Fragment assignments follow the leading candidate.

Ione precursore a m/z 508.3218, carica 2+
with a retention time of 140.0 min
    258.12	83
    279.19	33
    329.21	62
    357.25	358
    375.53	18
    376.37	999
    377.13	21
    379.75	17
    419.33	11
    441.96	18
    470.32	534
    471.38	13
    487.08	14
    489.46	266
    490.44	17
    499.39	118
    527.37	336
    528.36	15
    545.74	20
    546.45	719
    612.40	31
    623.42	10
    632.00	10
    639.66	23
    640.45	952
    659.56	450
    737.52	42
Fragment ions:
- y1+ +K[TMT6plex], 376.37
- y2+ +L, 489.46
- y3+ +G, 546.45
- y4+ +I, 659.56
- b4+, 357.25
- b5+ +I, 470.32
- b6+ +G, 527.37
- b7+ +L, 640.45
- a4+, 329.21
- a7+, 612.40
- y2+ isotope, 490.44
Candidate: DIAGIGLK[TMT6plex] (firm)
Chemical formula: C43[13C]4H83N10[15N]O13 | Calculated mass: 1014.6276 Da | Error: +1.4 ppm | Share of listed intensity explained: 91% | Bond coverage: 4 of 7 | Protein match: Cullin-associated NEDD8-dissociated protein 2 (CAND2, O75155) | Protein positions: 104-111 | Species: Homo sapiens | Observed mass: 1014.629 Da | Stretches of unproven order: D1-G4

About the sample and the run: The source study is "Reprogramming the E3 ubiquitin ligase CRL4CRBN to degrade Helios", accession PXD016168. Organism of origin: Homo sapiens. Recorded for this sample: run type: fraction series; strain: Jurkat; material: cells; health: T-cell acute lymphoblastic leukemia cell line; time: 4 hours; tmt channels: vehicle (DMSO) x3, ALV1 1 µM, ALV2 1 µM; fraction: 11. Digested with trypsin. How were the spectra acquired? On Orbitrap Fusion Lumos, using CID. Fragments were measured at unit resolution, so match them within 0.5 m/z.